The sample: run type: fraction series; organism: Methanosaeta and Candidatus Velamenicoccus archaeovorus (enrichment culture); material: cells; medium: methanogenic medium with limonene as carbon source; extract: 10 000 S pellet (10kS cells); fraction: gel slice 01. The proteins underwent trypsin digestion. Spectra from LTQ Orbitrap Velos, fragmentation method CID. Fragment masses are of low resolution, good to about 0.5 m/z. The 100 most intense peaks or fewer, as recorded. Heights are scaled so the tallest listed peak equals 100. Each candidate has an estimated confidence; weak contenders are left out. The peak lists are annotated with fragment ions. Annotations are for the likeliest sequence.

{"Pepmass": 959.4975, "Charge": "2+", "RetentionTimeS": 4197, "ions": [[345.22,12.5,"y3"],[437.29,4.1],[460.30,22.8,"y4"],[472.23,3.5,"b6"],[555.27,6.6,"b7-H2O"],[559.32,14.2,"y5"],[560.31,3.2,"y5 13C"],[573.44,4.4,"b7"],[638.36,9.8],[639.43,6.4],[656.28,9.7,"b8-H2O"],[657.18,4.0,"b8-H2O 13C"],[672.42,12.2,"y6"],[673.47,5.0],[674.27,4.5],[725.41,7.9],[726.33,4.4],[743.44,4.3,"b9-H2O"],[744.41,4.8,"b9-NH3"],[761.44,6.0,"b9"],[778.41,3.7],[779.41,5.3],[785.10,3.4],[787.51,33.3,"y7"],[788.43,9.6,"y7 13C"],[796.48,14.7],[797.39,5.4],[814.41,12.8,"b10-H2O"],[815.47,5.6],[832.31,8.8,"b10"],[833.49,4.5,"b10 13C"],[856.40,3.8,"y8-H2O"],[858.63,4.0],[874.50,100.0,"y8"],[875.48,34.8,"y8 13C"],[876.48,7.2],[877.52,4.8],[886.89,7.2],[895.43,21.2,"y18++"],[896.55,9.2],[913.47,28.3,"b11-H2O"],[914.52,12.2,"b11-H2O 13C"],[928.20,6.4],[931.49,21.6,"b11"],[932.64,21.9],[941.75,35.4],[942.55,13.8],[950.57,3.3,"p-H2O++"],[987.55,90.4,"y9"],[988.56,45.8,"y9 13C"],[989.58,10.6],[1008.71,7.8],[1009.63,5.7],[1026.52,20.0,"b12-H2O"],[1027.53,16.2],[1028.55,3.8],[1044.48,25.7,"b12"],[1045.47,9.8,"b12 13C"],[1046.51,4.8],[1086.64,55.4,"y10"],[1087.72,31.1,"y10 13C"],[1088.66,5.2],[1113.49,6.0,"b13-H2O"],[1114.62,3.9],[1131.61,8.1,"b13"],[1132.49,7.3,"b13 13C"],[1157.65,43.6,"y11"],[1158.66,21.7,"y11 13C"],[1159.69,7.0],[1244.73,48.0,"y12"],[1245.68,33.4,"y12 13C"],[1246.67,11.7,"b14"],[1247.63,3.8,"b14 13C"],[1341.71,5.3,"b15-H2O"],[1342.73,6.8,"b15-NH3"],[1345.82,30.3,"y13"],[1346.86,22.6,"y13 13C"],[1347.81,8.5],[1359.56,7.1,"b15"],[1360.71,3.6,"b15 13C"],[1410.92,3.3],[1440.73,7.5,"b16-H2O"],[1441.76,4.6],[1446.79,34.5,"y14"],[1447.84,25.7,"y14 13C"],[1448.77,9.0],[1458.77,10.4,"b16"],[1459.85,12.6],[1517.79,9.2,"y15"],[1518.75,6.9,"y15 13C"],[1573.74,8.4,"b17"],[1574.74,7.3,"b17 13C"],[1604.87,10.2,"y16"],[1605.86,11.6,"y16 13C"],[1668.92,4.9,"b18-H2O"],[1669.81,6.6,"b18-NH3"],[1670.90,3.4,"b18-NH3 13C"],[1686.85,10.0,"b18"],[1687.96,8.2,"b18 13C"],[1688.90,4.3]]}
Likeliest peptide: GAGQSATTSAVISDIVDLGR [99%]
Mods: none | Monoisotopic mass: 1916.9803 Da | Explained intensity: 79% | Stretches of unproven order: G1-A2, G3-Q4, G19-R20